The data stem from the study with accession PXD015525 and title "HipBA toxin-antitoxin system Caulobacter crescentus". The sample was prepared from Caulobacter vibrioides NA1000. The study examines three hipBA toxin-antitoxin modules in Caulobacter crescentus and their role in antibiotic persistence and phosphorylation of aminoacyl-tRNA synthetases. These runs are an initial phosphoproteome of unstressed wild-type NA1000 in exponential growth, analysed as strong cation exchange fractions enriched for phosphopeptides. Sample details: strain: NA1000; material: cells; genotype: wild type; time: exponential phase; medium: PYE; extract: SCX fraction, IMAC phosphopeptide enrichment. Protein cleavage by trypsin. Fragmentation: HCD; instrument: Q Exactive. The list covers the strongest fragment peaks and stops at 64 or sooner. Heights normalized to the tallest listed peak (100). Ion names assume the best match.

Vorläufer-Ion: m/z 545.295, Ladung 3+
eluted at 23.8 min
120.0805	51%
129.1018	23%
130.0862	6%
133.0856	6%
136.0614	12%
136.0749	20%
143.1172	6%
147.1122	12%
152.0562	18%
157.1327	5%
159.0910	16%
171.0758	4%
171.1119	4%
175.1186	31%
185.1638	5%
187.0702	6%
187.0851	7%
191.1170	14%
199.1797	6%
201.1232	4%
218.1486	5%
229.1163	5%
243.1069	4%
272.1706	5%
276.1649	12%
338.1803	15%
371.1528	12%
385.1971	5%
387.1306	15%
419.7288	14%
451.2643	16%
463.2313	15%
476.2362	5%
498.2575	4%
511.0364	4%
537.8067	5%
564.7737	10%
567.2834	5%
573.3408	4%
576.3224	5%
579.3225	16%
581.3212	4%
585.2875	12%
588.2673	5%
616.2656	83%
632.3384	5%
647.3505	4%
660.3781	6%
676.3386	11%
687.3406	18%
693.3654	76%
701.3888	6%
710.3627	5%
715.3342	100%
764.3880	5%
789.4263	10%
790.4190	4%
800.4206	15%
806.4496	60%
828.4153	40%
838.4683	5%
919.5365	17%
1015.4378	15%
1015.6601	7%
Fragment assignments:
* 136.07 = Y immonium
* 175.12 = y(1)
* 187.07 = internal-DA
* 201.12 = internal-EV-CO
* 229.12 = internal-EV
* 243.11 = internal-NQ
* 338.18 = y(2)
* 451.26 = y(3)
* 579.32 = y(4)
* 588.27 = a(6)
* 616.27 = b(6)
* 676.34 = y(5)-NH3
* 687.34 = a(7)
* 693.37 = y(5)
* 715.33 = b(7)
* 789.43 = y(6)-NH3
* 800.42 = a(8)
* 806.45 = y(6)
* 828.42 = b(8)
* 919.54 = y(7)
Interpretation: RDASGEVILNQLYR
Reliability: 99%
Also possible: n/a
PTMs: none
Elemental formula: C70H116N22O23
Theoretical neutral mass: 1632.8584 Da
Bond coverage: 8 of 13
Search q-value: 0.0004
Protein match: DNA gyrase subunit A (gyrA, A0A0H3C8L4)
Residues the ladder does not order: R1-E6